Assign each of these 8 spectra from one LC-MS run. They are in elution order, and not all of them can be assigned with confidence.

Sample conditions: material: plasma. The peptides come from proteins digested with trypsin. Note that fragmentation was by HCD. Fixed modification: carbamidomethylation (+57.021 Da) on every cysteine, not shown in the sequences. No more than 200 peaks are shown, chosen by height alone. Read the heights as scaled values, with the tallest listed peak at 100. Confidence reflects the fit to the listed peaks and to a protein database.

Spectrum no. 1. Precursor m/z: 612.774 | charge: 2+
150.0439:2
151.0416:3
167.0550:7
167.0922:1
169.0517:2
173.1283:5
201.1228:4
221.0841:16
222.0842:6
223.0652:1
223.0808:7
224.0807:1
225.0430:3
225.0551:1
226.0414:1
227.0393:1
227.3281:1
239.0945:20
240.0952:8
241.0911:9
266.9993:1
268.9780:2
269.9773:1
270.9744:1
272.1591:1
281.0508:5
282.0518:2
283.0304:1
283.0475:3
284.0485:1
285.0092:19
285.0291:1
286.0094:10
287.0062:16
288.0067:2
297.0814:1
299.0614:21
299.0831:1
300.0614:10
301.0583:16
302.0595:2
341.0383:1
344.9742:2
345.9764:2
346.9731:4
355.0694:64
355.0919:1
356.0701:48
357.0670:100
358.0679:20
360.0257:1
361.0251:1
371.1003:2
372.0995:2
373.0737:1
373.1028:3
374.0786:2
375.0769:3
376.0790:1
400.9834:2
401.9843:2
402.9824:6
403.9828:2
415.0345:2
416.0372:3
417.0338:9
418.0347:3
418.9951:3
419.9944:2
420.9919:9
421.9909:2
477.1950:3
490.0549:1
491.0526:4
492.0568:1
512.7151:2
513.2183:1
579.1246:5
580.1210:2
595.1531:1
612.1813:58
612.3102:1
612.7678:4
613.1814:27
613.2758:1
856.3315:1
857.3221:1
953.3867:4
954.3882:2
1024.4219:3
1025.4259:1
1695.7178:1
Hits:
  SLAMLGSSEDNT | 0.40
Observed mass: 1223.533 Da
Annotation: 173.1283 a2, 201.1228 b2, 272.1591 b3, 953.3867 y9, 954.3882 y9 isotope, 1024.4219 y10, 1025.4259 y10 isotope

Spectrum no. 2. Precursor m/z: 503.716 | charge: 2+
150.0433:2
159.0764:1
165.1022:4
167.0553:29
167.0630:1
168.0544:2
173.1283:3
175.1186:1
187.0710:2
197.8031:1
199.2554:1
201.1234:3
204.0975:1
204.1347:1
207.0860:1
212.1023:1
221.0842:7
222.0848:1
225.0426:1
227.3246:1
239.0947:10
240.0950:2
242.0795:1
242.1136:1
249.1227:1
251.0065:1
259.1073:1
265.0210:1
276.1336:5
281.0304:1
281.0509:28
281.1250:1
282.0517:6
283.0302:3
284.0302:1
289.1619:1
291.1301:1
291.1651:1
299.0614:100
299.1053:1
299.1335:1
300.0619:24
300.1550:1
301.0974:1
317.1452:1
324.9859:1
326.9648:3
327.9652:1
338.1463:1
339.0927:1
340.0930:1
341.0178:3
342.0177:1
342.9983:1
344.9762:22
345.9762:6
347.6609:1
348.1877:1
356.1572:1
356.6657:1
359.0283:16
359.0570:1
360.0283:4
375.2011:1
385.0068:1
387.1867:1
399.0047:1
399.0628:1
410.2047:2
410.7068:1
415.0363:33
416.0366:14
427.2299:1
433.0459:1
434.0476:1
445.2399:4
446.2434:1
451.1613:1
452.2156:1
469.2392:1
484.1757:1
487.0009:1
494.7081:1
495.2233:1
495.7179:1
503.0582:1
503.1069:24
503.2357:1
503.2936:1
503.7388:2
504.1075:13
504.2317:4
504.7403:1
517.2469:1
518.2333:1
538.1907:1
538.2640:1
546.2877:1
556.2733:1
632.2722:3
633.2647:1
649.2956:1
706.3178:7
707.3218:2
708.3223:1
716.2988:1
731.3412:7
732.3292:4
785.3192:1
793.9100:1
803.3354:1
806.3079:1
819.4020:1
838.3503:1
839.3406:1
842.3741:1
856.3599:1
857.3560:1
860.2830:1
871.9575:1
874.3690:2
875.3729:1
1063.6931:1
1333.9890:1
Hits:
  SLGPNSCSAN | 0.70
Observed mass: 1005.417 Da
Annotation: 173.1283 a2, 187.0710 y2-NH3, 201.1234 b2, 204.0975 y2, 291.1301 y3, 451.1613 y4, 452.2156 b5-NH3, 469.2392 b5, 494.7081 prec-H2O^2, 538.1907 y5, 538.2640 b6-H2O, 556.2733 b6, 716.2988 b7, 785.3192 b8-H2O, 803.3354 b8, 806.3079 y8, 856.3599 b9-H2O, 857.3560 b9-NH3, 874.3690 b9, 875.3729 b9 isotope

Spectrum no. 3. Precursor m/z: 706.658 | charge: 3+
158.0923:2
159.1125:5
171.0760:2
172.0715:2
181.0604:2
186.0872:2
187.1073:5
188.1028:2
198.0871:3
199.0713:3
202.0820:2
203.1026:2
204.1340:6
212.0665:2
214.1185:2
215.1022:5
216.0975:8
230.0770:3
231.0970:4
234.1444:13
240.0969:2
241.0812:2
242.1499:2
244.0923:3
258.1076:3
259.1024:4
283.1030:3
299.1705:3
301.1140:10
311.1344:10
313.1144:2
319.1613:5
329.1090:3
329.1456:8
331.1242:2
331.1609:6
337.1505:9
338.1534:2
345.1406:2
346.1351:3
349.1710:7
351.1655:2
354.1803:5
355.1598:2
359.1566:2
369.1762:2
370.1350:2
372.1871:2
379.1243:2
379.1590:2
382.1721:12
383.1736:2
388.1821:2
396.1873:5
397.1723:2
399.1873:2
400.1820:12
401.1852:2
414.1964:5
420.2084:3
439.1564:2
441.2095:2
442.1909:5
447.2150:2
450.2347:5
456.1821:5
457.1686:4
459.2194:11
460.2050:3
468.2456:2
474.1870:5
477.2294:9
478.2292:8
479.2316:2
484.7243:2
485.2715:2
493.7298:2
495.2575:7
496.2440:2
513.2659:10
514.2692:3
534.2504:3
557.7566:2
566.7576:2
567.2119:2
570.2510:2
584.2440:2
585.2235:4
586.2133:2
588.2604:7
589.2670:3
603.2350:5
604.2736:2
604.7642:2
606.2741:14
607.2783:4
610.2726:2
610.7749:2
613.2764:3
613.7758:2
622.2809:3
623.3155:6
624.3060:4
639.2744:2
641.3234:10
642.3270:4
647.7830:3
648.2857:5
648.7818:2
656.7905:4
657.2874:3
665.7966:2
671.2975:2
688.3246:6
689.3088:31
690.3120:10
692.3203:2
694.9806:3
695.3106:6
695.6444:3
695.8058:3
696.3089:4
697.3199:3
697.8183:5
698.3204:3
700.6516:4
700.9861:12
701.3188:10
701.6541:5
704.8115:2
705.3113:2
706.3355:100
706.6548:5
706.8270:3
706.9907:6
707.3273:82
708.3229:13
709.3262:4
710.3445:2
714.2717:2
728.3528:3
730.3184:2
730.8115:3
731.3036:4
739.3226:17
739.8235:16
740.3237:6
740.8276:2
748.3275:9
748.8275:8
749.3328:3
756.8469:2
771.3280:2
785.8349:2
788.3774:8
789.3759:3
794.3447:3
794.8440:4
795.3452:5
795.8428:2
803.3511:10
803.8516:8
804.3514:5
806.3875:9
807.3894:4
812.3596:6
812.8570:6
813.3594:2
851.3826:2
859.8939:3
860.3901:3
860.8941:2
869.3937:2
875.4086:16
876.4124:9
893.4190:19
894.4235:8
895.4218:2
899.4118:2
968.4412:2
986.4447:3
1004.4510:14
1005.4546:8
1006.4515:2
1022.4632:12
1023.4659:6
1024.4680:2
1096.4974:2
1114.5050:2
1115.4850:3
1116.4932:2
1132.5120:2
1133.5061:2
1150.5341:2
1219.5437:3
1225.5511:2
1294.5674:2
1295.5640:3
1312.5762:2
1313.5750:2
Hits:
  VDNALQSGNSQESVTEQD[-18.0106]SK | 0.40
  VDNALQSGNSQESVTE[-18.0106]QDSK | 0.40
  VDNALQSGNSQESVT[-18.0106]EQDSK | 0.05
The fragments leave the site open.
Observed mass: 2116.952 Da
Annotation for the leading candidate: 158.0923 int. NA-CO, 172.0715 int. GN, 186.0872 int. NA, 187.1073 a2, 188.1028 int. QS-CO, 198.0871 int. QS-H2O, 202.0820 int. NS, 203.1026 int. TE-CO, 215.1022 b2, 216.0975 int. QS, 230.0770 int. DN, 231.0970 int. TE, 234.1444 y2, 240.0969 int. QE-H2O, 242.1499 int. LQ, 258.1076 int. QE, 259.1024 int. SGN, 299.1705 int. NAL, 301.1140 int. DNA, 311.1344 b3-H2O, 313.1144 int. QD[-18.0106]S, 329.1456 b3, 331.1609 y3, 345.1406 int. SQE, 346.1351 int. SGNS, 359.1566 int. TEQ, 372.1871 a4, 382.1721 b4-H2O, 383.1736 b4-H2O isotope, 400.1820 b4, 401.1852 b4 isotope, 414.1964 int. DNAL, 441.2095 y4-H2O, 442.1909 y4-NH3, 459.2194 y4, 485.2715 a5, 495.2575 b5-H2O, 496.2440 b5-NH3, 513.2659 b5, 514.2692 b5 isotope, 557.7566 y10-H2O^2, 566.7576 y10^2, 570.2510 y5-H2O, 588.2604 y5, 589.2670 y5 isotope, 610.2726 y11^2, 610.7749 y11^2 isotope, 623.3155 b6-H2O, 641.3234 b6, 642.3270 b6 isotope, 671.2975 y6-H2O, 689.3088 y6, 690.3120 y6 isotope, 700.6516 prec-H2O^3, 700.9861 prec-NH3^3, 701.3188 prec-NH3^3 isotope, 701.6541 prec-NH3^3 2nd isotope, 706.6548 prec^3, 706.9907 prec^3 isotope, 710.3445 b7-H2O, 728.3528 b7, 730.3184 y14-H2O^2, 730.8115 y14-NH3^2, 739.3226 y14^2, 739.8235 y14^2 isotope, 740.3237 y14^2 2nd isotope, 740.8276 y14^2 3rd isotope, 788.3774 y7, 789.3759 y7 isotope, 794.3447 y15-H2O^2, 794.8440 y15-NH3^2, 795.3452 y15-NH3^2 isotope, 795.8428 y15-NH3^2 2nd isotope, 803.3511 y15^2, 803.8516 y15^2 isotope, 804.3514 y15^2 2nd isotope, 851.3826 y16-NH3^2, 859.8939 y16^2, 860.3901 y16^2 isotope, 860.8941 y16^2 2nd isotope, 875.4086 y8, 876.4124 y8 isotope, 899.4118 b9, 968.4412 b10-H2O, 986.4447 b10, 1004.4510 y9, 1005.4546 y9 isotope, 1006.4515 y9 2nd isotope, 1096.4974 b11-H2O, 1114.5050 b11, 1115.4850 y10-NH3, 1116.4932 y10-NH3 isotope, 1132.5120 y10, 1133.5061 y10 isotope, 1219.5437 y11, 1225.5511 b12-H2O, 1312.5762 b13-H2O, 1313.5750 b13-H2O isotope

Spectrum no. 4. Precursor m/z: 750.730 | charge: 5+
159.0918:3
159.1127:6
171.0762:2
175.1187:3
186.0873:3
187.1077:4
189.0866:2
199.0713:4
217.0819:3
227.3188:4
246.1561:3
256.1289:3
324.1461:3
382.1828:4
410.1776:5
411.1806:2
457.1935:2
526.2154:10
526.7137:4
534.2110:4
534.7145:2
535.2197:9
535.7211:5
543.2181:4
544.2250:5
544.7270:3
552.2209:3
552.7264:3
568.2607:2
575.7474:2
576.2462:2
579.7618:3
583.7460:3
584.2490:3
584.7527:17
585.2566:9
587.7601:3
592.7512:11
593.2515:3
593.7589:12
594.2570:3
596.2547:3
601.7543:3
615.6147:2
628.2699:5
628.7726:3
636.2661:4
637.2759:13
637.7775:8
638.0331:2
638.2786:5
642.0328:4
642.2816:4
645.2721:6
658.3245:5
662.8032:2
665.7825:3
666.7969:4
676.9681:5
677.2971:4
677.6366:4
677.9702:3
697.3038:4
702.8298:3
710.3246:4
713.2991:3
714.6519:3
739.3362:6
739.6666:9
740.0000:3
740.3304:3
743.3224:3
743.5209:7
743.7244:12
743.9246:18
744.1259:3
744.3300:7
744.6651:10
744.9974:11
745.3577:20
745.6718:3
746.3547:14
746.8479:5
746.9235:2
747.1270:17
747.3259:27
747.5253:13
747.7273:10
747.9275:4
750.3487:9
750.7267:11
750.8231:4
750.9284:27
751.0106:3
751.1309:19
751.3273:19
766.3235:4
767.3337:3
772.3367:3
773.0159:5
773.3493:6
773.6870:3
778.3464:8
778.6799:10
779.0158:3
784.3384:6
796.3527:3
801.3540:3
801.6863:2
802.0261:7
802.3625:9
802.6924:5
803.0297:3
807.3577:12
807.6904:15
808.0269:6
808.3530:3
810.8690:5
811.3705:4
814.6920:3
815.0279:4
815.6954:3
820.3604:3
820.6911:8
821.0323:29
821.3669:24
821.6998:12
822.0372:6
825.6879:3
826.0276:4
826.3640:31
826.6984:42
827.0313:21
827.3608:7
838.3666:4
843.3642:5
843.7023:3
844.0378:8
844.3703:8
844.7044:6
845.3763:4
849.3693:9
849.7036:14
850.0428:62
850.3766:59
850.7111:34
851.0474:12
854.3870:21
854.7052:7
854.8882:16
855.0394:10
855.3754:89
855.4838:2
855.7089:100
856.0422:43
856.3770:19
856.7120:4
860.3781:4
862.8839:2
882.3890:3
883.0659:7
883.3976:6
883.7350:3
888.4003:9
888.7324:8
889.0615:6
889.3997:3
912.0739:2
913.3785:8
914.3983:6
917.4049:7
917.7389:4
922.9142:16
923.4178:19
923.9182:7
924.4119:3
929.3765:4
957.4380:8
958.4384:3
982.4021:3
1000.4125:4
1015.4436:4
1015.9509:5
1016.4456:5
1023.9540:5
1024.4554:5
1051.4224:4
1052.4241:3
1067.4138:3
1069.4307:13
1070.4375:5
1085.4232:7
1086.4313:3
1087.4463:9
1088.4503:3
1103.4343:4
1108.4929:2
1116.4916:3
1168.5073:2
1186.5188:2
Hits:
  NAGNAEDPHTETQQPEATAAATSNPSSMTDTPGNPAAP isolated at M+1 | 0.25
  NAGNAEDPHTETQQPEATAAATSN[+0.9840]PSSMTDTPGNPAAP | 0.10
  NAGNAEDPHTETQQPEATAAATSNPSSMTDTPGN[+0.9840]PAAP | 0.05
A deamidated peptide is hard to tell from a heavier isotope of the unmodified one.
Observed mass: 3748.614 Da (M+1 peak)
Annotation for the leading candidate: 186.0873 b2, 187.1077 y2, 410.1776 b5-H2O, 411.1806 b5-H2O isotope, 746.9235 prec-H2O^5, 747.1270 prec-NH3^5, 747.3259 b14^2, 860.3781 b16^2

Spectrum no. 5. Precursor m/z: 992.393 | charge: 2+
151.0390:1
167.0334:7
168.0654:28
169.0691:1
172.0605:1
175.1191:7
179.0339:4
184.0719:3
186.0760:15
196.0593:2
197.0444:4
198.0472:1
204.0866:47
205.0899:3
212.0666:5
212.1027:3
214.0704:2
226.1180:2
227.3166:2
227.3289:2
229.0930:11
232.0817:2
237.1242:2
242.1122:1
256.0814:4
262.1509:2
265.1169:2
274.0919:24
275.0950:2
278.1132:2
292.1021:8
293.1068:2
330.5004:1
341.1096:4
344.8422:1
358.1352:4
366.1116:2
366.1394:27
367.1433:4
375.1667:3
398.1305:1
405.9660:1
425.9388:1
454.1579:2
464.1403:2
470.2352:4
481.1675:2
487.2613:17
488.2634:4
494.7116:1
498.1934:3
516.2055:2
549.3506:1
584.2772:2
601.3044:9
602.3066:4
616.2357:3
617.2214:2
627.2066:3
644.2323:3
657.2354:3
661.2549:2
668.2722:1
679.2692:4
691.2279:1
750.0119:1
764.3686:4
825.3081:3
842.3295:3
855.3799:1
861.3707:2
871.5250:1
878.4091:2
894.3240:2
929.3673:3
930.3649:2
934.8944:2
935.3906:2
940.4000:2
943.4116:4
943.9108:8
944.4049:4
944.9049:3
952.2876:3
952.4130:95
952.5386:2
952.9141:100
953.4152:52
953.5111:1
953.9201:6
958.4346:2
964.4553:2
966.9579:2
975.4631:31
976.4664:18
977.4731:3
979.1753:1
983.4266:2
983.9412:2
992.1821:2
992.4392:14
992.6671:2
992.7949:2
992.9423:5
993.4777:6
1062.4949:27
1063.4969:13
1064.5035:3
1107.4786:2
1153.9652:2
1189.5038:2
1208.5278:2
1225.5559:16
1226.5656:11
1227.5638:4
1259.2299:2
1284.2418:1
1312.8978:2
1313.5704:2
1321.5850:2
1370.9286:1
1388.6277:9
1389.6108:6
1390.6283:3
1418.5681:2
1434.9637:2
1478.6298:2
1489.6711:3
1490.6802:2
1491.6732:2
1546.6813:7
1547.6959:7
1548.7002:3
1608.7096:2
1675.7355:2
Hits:
  NNEGT[+79.9663]YYSPNYNPQSR | 0.95
Modified residues: phosphorylation on T5; Intensity explained: 27%; Cleavages seen: 12 of 15; Observed mass: 1982.771 Da
Annotation: 175.1191 y1, 212.0666 b2-NH3, 229.0930 b2, 262.1509 y2, 341.1096 b3-NH3, 358.1352 b3, 375.1667 int. PNY, 398.1305 b4-NH3, 470.2352 y4-NH3, 487.2613 y4, 488.2634 y4 isotope, 498.1934 b5-H3PO4, 584.2772 y5-NH3, 601.3044 y5, 602.3066 y5 isotope, 661.2549 b6-H3PO4, 764.3686 y6, 878.4091 y7, 943.4116 prec-H3PO4^2, 958.4346 y8-NH3, 975.4631 y8, 976.4664 y8 isotope, 977.4731 y8 2nd isotope, 1062.4949 y9, 1063.4969 y9 isotope, 1064.5035 y9 2nd isotope, 1208.5278 y10-NH3, 1225.5559 y10, 1226.5656 y10 isotope, 1227.5638 y10 2nd isotope, 1388.6277 y11

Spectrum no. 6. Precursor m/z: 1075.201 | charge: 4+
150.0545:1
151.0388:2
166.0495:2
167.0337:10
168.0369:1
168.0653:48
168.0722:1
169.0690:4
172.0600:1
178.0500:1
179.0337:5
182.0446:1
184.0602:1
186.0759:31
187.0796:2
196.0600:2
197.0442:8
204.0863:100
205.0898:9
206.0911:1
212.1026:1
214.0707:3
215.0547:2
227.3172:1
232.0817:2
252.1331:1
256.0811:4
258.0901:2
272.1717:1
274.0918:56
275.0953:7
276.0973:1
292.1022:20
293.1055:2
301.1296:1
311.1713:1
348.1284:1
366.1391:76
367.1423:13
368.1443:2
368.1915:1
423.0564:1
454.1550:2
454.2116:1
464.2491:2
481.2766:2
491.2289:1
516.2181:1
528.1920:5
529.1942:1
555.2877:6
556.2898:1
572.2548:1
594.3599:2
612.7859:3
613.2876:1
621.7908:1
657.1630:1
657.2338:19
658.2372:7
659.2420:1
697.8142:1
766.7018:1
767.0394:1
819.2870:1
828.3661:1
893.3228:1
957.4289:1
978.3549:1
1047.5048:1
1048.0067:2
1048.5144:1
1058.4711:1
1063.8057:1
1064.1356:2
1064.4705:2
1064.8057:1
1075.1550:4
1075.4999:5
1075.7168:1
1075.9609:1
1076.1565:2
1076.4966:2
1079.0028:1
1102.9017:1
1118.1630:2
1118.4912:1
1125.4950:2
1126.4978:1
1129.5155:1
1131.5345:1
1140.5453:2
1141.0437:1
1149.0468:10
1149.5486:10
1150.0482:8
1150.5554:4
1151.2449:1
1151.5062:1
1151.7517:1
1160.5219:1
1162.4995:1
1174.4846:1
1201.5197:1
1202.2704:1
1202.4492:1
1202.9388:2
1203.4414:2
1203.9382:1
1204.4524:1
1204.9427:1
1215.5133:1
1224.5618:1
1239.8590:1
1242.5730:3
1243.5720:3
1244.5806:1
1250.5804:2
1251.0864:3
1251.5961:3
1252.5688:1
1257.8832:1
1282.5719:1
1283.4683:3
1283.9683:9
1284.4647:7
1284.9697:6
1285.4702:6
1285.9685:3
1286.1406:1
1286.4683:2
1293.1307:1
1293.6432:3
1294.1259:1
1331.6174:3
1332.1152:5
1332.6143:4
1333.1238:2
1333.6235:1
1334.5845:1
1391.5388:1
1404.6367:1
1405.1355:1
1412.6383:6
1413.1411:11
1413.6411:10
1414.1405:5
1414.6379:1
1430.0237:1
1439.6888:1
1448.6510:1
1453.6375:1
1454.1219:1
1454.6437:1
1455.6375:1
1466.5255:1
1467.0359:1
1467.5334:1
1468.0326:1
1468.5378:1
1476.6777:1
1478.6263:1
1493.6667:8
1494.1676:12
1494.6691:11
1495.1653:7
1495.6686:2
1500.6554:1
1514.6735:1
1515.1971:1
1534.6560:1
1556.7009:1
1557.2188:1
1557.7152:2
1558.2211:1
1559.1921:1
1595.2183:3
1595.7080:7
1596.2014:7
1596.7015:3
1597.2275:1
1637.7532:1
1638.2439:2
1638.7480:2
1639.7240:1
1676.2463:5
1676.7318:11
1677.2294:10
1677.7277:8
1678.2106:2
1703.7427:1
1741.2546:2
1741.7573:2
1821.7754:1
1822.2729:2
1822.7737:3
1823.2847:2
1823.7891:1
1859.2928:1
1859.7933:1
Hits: none found
Observed mass: 4296.775 Da

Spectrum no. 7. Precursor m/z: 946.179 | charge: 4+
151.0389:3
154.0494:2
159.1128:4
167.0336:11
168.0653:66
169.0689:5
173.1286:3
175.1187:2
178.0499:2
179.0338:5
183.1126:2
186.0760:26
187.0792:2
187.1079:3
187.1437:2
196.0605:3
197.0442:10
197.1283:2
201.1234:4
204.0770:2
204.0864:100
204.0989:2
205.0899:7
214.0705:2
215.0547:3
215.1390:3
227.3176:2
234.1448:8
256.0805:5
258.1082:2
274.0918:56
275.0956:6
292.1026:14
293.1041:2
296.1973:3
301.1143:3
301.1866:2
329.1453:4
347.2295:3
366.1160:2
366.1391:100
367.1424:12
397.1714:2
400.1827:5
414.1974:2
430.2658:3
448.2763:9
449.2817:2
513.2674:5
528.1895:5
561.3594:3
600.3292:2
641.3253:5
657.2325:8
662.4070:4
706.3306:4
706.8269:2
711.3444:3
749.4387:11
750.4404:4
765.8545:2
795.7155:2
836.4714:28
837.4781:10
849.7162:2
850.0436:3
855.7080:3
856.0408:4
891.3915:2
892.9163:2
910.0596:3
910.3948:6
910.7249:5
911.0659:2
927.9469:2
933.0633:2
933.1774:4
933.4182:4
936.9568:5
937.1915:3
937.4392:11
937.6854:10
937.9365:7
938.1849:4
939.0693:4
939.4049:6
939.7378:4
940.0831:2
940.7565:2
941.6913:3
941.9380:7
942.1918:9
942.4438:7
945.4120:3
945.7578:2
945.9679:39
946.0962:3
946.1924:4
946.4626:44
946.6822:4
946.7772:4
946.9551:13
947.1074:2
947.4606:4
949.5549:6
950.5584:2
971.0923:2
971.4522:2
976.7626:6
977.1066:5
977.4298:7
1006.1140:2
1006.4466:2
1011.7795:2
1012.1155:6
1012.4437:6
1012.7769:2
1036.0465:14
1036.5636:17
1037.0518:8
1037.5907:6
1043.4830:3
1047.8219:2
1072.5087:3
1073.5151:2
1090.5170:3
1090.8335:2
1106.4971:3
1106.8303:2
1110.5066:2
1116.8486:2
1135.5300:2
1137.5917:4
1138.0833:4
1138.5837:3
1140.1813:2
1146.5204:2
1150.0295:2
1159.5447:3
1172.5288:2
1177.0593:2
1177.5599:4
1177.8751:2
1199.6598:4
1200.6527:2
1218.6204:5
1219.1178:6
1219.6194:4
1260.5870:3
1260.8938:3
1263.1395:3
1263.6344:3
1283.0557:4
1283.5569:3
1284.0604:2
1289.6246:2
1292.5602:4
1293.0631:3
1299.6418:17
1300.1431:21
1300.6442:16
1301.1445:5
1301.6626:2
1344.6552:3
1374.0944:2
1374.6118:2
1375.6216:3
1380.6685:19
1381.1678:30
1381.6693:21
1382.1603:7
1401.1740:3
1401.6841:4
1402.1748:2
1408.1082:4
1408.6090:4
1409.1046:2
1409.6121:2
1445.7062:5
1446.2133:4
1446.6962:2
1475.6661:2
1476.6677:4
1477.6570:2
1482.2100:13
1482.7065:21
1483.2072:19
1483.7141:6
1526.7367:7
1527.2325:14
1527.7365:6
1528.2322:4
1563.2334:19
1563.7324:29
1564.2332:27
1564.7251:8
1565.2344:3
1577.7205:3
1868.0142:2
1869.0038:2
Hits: no confident match
Observed mass: 3780.687 Da

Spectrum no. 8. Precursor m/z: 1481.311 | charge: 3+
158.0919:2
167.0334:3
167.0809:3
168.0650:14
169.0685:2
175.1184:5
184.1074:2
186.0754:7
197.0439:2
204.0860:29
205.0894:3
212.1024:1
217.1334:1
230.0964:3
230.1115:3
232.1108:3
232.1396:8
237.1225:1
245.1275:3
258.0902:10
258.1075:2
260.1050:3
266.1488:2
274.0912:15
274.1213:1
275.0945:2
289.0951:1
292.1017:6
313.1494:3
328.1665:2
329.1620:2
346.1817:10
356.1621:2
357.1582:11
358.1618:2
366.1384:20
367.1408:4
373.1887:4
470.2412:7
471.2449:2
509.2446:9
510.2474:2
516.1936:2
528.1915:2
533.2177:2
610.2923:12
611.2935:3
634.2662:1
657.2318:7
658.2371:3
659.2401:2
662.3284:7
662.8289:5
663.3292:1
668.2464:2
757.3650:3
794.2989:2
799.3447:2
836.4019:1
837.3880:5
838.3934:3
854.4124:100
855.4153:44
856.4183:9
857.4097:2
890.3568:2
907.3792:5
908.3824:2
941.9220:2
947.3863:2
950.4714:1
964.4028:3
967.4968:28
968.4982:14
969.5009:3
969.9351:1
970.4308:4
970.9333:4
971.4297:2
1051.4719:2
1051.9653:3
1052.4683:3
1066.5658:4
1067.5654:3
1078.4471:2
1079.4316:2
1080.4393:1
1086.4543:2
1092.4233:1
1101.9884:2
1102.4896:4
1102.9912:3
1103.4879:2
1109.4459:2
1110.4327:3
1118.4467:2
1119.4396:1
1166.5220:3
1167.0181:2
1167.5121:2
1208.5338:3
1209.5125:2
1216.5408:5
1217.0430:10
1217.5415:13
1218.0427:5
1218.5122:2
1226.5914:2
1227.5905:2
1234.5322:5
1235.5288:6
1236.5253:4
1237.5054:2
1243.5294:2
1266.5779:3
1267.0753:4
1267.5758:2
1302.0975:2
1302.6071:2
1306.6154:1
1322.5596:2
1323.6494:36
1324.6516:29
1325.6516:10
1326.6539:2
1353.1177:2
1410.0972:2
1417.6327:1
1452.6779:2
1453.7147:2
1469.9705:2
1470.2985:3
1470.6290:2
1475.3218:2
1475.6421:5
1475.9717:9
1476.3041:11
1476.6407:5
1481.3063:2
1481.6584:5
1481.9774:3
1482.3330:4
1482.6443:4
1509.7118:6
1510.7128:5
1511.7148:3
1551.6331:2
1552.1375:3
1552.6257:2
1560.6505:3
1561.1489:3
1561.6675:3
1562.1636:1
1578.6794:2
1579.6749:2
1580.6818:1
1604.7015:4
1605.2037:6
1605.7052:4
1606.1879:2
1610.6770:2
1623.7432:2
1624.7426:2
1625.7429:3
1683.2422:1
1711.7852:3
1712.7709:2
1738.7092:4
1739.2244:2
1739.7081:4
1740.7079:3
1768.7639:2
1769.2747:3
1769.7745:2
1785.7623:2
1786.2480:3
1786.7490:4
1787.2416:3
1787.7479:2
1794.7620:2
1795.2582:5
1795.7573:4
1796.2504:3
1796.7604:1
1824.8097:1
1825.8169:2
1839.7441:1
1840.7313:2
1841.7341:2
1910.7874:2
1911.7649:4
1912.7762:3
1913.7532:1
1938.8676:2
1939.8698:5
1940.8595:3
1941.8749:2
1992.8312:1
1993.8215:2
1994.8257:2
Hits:
  QMLCTCLGNGVSCQETAVTQTYGGNSN[+0.9840]GEPCVLPFTYNGR | 0.95
Modified residues: deamidation on N27; Intensity explained: 67%; Cleavages seen: 33 of 39; Observed mass: 4440.911 Da
Annotation: 158.0919 y1-NH3, 175.1184 y1, 212.1024 int. TQ-H2O, 217.1334 int. PF-CO, 230.0964 int. PC-CO, 230.1115 int. TQ, 232.1108 a2, 232.1396 y2, 245.1275 int. PF, 258.0902 int. PC, 258.1075 int. QE, 260.1050 b2, 274.1213 int. LC, 289.0951 int. CQ, 329.1620 y3-NH3, 346.1817 y3, 356.1621 b3-NH3, 357.1582 int. PCV, 358.1618 int. PCV isotope, 373.1887 b3, 470.2412 int. PCVL, 471.2449 int. PCVL isotope, 509.2446 y4, 510.2474 y4 isotope, 516.1936 b4-NH3, 533.2177 b4, 610.2923 y5, 611.2935 y5 isotope, 634.2662 b5, 662.3284 y11^2, 662.8289 y11^2 isotope, 663.3292 y11^2 2nd isotope, 757.3650 y6, 794.2989 b6, 836.4019 y7-H2O, 837.3880 y7-NH3, 838.3934 y7-NH3 isotope, 854.4124 y7, 855.4153 y7 isotope, 856.4183 y7 2nd isotope, 890.3568 b7-NH3, 907.3792 b7, 908.3824 b7 isotope, 941.9220 y17^2, 947.3863 b8-NH3, 950.4714 y8-NH3, 964.4028 b8, 967.4968 y8, 968.4982 y8 isotope, 969.5009 y8 2nd isotope, 970.4308 y18^2, 970.9333 y18^2 isotope, 971.4297 y18^2 2nd isotope, 1051.9653 y19^2, 1052.4683 y19^2 isotope, 1066.5658 y9, 1067.5654 y9 isotope, 1078.4471 b9, 1102.4896 y20^2, 1102.9912 y20^2 isotope, 1103.4879 y20^2 2nd isotope, 1118.4467 b10-NH3, 1166.5220 y21^2, 1167.0181 y21^2 isotope, 1167.5121 y21^2 2nd isotope, 1208.5338 y22-NH3^2, 1216.5408 b11-H2O, 1217.0430 y22^2, 1217.5415 y22^2 isotope, 1218.0427 y22^2 2nd isotope, 1226.5914 y10, 1227.5905 y10 isotope, 1234.5322 b11, 1235.5288 b11 isotope, 1236.5253 b11 2nd isotope, 1266.5779 y23^2, 1267.0753 y23^2 isotope, 1267.5758 y23^2 2nd isotope, 1302.0975 y24^2, 1302.6071 y24^2 isotope, 1306.6154 y11-NH3, 1323.6494 y11, 1324.6516 y11 isotope, 1325.6516 y11 2nd isotope, 1326.6539 y11 3rd isotope, 1452.6779 y12, 1475.3218 prec-H2O^3, 1481.3063 prec^3, 1509.7118 y13, 1510.7128 y13 isotope, 1511.7148 y13 2nd isotope, 1604.7015 y29^2, 1605.2037 y29^2 isotope, 1605.7052 y29^2 2nd isotope, 1624.7426 y14, 1625.7429 y14 isotope, 1711.7852 y15, 1738.7092 b15, 1739.7081 b15 isotope, 1740.7079 b15 2nd isotope, 1824.8097 y34^2, 1839.7441 b16, 1910.7874 b17, 1939.8698 y18, 1940.8595 y18 isotope, 1941.8749 y18 2nd isotope, 1992.8312 b18-NH3, 1993.8215 b18-NH3 isotope, 1994.8257 b18-NH3 2nd isotope